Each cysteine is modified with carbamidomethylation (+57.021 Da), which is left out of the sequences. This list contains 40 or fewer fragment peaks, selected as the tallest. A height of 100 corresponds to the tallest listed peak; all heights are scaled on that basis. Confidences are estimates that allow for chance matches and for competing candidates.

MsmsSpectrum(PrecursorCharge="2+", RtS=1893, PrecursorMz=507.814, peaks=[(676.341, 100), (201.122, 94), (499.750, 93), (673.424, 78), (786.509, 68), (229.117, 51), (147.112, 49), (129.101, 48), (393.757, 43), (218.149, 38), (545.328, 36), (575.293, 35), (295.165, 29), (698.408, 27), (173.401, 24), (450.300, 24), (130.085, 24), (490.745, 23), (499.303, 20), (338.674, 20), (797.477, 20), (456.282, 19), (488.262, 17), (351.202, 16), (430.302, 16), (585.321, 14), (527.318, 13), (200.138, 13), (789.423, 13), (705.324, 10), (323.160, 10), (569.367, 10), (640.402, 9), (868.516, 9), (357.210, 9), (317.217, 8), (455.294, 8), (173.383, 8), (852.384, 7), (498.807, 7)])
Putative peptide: DLLKDLVAK
Conf.: 99%
Modified residues: none
Molecular formula: C46H83N11O14
Explained intensity: 63%
Bonds covered: 8 of 8
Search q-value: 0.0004
Source protein: Transport permease protein (tagG, A0A0D8FUZ5)
Measured neutral mass: 1013.613 Da
Order not fixed by the main ion series: none
Fragment assignments: y1-H2O (129.101); y1-NH3 (130.085); y1 (147.112); y2-H2O (200.138); a2 (201.122); y2 (218.149); b2 (229.117); y3 (317.217); int LKD (357.210); y7++ (393.757); y4 (430.302); y8++ (450.300); int KDLV (456.282); parent-H2O++ (498.807); parent-NH3++ (499.303); y5-H2O (527.318); y5 (545.328); b5 (585.321); y6 (673.424); b6 (698.408); y7 (786.509); b7 (797.477); b8 (868.516)
Probably co-isolated: NLLTSHGFK (2+, m/z 508.78): y3 (351.202); y4 (488.262); y5 (575.293); y6 (676.341); y7 (789.423)

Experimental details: The biological source of the sample is Ferrimicrobium acidiphilum DSM 19497. The sample: run type: fraction series; strain: DSM 19497; material: cells; fraction: basic reverse phase fraction 11. The proteins underwent trypsin digestion. Note that the data were acquired on Orbitrap Fusion with HCD fragmentation.